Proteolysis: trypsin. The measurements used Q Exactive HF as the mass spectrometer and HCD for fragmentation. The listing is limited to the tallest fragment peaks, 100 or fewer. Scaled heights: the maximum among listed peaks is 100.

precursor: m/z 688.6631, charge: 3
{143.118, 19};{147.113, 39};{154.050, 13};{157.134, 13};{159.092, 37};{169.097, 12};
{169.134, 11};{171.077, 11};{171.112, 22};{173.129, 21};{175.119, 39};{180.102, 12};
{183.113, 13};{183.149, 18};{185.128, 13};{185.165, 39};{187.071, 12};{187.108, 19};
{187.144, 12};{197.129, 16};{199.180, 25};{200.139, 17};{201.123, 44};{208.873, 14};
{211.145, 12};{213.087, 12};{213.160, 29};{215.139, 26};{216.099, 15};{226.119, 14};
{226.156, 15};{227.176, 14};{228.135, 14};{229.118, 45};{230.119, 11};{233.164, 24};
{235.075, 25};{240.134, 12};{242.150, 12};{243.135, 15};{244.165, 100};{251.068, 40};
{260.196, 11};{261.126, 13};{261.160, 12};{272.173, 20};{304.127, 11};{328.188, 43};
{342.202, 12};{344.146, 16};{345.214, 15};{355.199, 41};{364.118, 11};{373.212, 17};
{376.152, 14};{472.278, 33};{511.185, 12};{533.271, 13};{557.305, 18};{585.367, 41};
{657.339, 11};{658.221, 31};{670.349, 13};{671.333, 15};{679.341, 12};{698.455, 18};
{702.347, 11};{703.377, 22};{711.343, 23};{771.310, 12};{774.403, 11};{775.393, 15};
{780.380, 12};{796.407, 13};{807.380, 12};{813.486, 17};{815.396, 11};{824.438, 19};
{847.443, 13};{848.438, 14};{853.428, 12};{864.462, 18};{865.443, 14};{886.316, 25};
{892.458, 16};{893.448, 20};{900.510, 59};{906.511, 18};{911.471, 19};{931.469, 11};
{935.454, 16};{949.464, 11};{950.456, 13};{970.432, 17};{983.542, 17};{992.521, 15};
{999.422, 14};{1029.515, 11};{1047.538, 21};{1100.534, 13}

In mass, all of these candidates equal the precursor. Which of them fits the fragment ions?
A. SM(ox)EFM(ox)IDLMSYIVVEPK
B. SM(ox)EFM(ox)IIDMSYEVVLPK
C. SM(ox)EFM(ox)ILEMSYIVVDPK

The peptide is SM(ox)EFM(ox)IDLMSYIVVEPK (A). Number of matched b and y ions: 11 for A, 8 for B and 8 for C.

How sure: confident
Interpreted peaks: y2 = 244.17; int. VVE = 328.19; y3-H2O = 355.20; y1 = 147.11; y4 = 472.28; b5 = 658.22; b2 = 235.08; y3++ = 187.11; y3 = 373.21; y2-H2O = 226.16; b8 = 999.42; int. M(ox)ID = 376.15; int. IDL = 342.20; b6 = 771.31; b4 = 511.19; b2-CH4SO = 171.08; b3 = 364.12